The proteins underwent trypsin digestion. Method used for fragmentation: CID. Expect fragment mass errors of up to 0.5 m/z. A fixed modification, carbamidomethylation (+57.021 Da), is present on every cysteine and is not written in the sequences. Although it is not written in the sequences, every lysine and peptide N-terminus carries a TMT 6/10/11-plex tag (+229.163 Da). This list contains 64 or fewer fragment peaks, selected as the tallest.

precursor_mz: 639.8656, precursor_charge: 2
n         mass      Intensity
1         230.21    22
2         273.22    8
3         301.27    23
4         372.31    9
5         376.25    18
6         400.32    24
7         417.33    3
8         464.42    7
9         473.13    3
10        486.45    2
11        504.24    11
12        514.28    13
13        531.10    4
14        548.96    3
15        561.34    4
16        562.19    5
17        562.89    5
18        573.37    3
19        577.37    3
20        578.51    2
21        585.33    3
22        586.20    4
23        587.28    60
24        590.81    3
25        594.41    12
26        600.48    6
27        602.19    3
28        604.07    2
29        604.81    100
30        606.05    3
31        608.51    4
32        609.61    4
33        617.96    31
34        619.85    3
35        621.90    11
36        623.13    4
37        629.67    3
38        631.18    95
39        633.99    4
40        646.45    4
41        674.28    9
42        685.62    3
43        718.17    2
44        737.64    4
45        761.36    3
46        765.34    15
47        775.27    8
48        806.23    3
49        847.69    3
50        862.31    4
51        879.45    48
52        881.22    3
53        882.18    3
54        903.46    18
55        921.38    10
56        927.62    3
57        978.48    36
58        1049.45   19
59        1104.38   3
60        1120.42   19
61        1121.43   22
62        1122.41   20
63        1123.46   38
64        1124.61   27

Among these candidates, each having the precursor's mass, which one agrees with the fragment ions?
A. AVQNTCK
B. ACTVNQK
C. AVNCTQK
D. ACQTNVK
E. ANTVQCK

AVNCTQK (C).

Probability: 0.99
Marked peaks: [(273.22, "a1"), (301.27, "b1"), (372.31, "a2"), (376.25, "y1"), (400.32, "b2"), (504.24, "y2"), (514.28, "b3"), (631.18, "parent-H2O²⁺"), (674.28, "b4"), (765.34, "y4"), (775.27, "b5"), (862.31, "y5-NH3"), (879.45, "y5"), (903.46, "b6"), (978.48, "y6")]